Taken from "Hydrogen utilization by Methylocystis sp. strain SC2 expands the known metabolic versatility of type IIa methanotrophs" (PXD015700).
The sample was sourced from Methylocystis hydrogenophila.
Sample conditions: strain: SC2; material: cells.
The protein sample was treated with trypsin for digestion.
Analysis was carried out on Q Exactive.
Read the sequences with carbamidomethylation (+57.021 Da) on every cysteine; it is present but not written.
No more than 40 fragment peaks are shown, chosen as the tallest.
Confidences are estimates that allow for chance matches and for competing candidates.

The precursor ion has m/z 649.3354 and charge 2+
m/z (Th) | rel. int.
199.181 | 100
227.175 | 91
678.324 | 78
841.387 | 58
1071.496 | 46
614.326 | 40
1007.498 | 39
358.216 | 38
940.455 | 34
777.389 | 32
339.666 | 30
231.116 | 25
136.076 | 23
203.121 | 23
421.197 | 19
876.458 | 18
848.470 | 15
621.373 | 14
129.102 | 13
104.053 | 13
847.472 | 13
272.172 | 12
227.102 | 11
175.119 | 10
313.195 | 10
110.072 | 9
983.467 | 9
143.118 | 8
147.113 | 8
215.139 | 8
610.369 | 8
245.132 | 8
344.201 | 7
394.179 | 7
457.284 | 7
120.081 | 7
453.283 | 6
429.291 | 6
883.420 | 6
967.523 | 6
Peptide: LIMVYPM(ox)TTGR [0.99]
PTMs: oxidation on M7; Mass error: -0.6 ppm; Explained intensity: 82%; Precursor neutral mass: 1296.656 Da; Order not fixed by the main ion series: P6-G10
Assignments:
mz,ion
104.053,Imm-M
136.076,Imm-Y
175.119,y1
199.181,a2
203.121,internal MV-28
227.175,b2
231.116,internal MV
245.132,internal IM
339.666,y6^2
344.201,internal IMV
358.216,b3
394.179,internal MVY
421.197,y7^2
429.291,a4
457.284,b4
614.326,y6-64
678.324,y6
777.389,y7-64
841.387,y7
876.458,y8-64
940.455,y8
1007.498,y9-64
1071.496,y9
Probable co-eluting peptide: KPNIPAPEITSQIDYEK, charge 3, m/z 648.34; its peaks: y1 147.113, b4 453.283, b6 621.373, b8 847.472, y8 983.467